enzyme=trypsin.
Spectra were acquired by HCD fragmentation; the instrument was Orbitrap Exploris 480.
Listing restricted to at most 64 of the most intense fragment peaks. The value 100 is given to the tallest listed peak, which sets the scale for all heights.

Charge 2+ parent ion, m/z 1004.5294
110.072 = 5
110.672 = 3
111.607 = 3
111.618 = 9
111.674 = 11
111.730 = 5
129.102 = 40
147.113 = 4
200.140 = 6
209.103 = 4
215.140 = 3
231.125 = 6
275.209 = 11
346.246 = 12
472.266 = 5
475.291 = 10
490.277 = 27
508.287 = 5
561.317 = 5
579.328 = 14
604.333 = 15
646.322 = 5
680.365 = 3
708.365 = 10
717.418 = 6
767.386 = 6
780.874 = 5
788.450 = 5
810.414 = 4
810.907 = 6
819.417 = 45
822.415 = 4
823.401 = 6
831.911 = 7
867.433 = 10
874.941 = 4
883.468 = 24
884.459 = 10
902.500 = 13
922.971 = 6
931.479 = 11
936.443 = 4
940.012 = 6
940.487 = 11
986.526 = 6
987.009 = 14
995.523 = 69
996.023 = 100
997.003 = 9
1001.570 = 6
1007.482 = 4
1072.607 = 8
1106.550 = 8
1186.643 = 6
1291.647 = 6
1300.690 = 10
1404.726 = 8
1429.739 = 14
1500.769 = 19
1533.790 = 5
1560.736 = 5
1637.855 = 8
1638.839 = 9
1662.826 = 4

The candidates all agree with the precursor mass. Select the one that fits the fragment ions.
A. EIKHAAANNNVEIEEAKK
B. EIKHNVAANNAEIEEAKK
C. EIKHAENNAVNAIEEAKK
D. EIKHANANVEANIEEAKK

C

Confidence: almost certain
Interpreted peaks: 110.072 (imm. H) | 129.102 (y1-H2O) | 147.113 (y1) | 200.140 (internal AK) | 209.103 (internal HA) | 215.140 (a2) | 275.209 (y2) | 346.246 (y3) | 475.291 (y4) | 490.277 (b4-H2O) | 508.287 (b4) | 561.317 (b5-H2O) | 579.328 (b5) | 604.333 (y5) | 646.322 (b12^2) | 708.365 (b6) | 717.418 (y6) | 767.386 (b14^2) | 788.450 (y7) | 810.414 (y15-H2O^2) | 810.907 (y15-NH3^2) | 819.417 (y15^2) | 822.415 (b7) | 823.401 (b15-NH3^2) | 831.911 (b15^2) | 867.433 (b16^2) | 874.941 (y16-NH3^2) | 883.468 (y16^2) | 902.500 (y8) | 922.971 (b17-NH3^2) | 931.479 (b17^2) | 936.443 (b8) | 940.012 (y17^2) | 995.523 (parent-H2O^2) | 996.023 (parent-NH3^2) | 1001.570 (y9) | 1007.482 (b9) | 1072.607 (y10) | 1106.550 (b10) | 1186.643 (y11) | 1291.647 (b12) | 1300.690 (y12) | 1404.726 (b13) | 1429.739 (y13) | 1500.769 (y14) | 1533.790 (b14) | 1637.855 (y15) | 1662.826 (b15)